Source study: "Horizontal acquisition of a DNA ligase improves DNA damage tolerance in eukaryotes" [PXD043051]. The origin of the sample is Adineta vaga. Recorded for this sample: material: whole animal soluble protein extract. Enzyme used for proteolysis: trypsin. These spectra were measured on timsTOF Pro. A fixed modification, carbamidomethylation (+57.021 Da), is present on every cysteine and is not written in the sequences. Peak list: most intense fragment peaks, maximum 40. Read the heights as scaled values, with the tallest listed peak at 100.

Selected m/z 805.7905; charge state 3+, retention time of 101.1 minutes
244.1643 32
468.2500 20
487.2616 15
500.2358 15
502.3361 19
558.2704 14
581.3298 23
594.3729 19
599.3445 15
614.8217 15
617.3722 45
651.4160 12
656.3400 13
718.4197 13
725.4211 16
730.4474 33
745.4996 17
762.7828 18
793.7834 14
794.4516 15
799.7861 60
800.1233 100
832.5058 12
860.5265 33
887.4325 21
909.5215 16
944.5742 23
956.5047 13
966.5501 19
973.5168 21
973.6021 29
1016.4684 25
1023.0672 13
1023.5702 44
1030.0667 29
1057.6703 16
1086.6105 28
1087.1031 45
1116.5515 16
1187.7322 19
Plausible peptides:
  ELKDICQEVLTLLDKFLIPK [99%]
Modifications: only the fixed ones | Monoisotopic mass: 2414.3495 Da | Mass error: +0.1 ppm | Matched intensity: 65% | Backbone bonds with an ion: 13 of 19 | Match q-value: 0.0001 | Protein match: 14-3-3 domain-containing protein (BJG266_LOCUS13624, A0A814XEX3) | Order not shown by the fragments: E1-L2, D4-I5, C6-Q7, T11-L12, K15-F16, P19-K20
Labelled peaks:
244.1643: y2
745.4996: y6
860.5265: y7
973.6021: y8
1187.7322: y10
594.3729: y10^2+
1023.0672: y17^2+
1087.1031: y18^2+
599.3445: b5
887.4325: b7
1016.4684: b8
558.2704: b9^2+
614.8217: b10^2+
973.5168: b16^2+
1030.0667: b17^2+
1086.6105: b18^2+
468.2500: b4-H2O
581.3298: b5-H2O
500.2358: b8-NH3^2+
656.3400: b11-H2O^2+
799.7861: precursor-H2O^3+
800.1233: precursor-NH3^3+
502.3361: internal KFLI